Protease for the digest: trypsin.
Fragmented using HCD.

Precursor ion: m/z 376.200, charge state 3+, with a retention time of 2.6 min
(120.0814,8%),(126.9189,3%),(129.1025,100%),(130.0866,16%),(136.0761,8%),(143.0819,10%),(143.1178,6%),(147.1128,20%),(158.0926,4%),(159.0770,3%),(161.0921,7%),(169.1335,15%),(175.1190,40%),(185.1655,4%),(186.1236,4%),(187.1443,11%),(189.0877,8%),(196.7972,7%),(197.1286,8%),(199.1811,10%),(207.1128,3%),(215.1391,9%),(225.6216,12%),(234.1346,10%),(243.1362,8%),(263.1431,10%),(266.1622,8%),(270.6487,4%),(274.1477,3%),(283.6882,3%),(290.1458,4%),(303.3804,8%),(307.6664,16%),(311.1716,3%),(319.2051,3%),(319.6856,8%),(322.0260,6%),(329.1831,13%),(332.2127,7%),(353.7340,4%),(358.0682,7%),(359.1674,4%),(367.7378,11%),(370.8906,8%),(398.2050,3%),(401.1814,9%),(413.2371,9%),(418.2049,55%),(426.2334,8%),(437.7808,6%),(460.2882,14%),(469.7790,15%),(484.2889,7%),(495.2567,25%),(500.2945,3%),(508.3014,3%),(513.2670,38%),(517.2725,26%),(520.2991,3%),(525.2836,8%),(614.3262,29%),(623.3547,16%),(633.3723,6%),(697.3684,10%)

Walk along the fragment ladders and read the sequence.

Precursor at m/z 376.200 and 3+, hence neutral mass 1125.578 Da.

With water plus a proton (19.018) as the starting point, the y ladder from the C-terminus reads:
y1 175.1190: +156.1012 = R
y2 290.1458: +115.0268 = D
y3 418.2049: +128.0591 = Q
y4 517.2725: +99.0676 = V
y5 614.3262: +97.0537 = P
The last y ion falls 512.26 short of MH+, which corresponds to an unresolved gap

For the b series, read from the N-terminus and start from a proton (1.007):
b? 329.1831: +328.1758 = an unresolved gap
b? 426.2334: +97.0503 = P
b? 513.2670: +87.0336 = S

Putting the steps together: <gap 328.1758>PSPVQDR. This is not a full sequence.

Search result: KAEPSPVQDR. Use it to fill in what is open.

- KAE: calculated 328.175, observed 328.1758
Calculated mass 1125.578 Da; observed 1125.578 Da.

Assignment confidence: 99%
Peaks accounted for: 418.2049 -> y_3, 175.1190 -> y_1, 513.2670 -> b_5, 614.3262 -> y_5, 517.2725 -> y_4, 495.2567 -> b_5-H2O, 307.6664 -> y_5^2, 329.1831 -> b_3, 401.1814 -> y_3-NH3, 426.2334 -> b_4, 290.1458 -> y_2, 158.0926 -> y_1-NH3, 311.1716 -> b_3-H2O